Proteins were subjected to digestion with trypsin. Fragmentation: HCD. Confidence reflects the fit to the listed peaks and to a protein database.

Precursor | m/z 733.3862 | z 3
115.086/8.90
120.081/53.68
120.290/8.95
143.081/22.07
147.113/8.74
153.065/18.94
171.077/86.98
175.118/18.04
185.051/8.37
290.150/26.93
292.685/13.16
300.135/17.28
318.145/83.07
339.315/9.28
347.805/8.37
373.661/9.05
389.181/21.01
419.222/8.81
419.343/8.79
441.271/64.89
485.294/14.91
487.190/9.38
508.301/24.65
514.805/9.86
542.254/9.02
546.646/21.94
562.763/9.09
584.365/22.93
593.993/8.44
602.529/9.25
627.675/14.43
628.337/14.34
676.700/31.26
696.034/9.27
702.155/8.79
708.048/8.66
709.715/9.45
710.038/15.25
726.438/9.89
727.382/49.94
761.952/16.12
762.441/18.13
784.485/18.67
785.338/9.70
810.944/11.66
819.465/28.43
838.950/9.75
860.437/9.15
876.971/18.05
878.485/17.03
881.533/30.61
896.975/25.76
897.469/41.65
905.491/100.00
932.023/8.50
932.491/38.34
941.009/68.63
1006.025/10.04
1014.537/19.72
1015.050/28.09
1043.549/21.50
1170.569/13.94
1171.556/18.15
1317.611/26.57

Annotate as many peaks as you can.
120.081 [Imm-F] | 143.081 [a(2)] | 153.065 [b(2)-18] | 171.077 [b(2)] | 175.118 [y(1)] | 290.150 [a(3)] | 292.685 [y(5)(2+)] | 300.135 [b(3)-18] | 318.145 [b(3)] | 389.181 [b(4)] | 441.271 [y(8)(2+)] | 485.294 [y(4)] | 514.805 [y(9)(2+)] | 584.365 [y(5)] | 627.675 [y(18)(3+)] | 676.700 [y(19)(3+)] | 726.438 [y(13)(2+)] | 727.382 [precursor-18(3+)] | 761.952 [y(14)(2+)] | 784.485 [y(7)] | 810.944 [y(15)-17(2+)] | 819.465 [y(15)(2+)] | 876.971 [y(16)(2+)] | 881.533 [y(8)] | 896.975 [y(17)-17(2+)] | 897.469 [y(17)-17(2+) isotope] | 905.491 [y(17)(2+)] | 932.491 [y(18)-17(2+)] | 941.009 [y(18)(2+)] | 1006.025 [y(19)-17(2+)] | 1014.537 [y(19)(2+)] | 1170.569 [b(12)] | 1317.611 [b(13)]

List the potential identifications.
[+42.0106]-AGFAGDDAPRAVFPSIVGRPR (99%)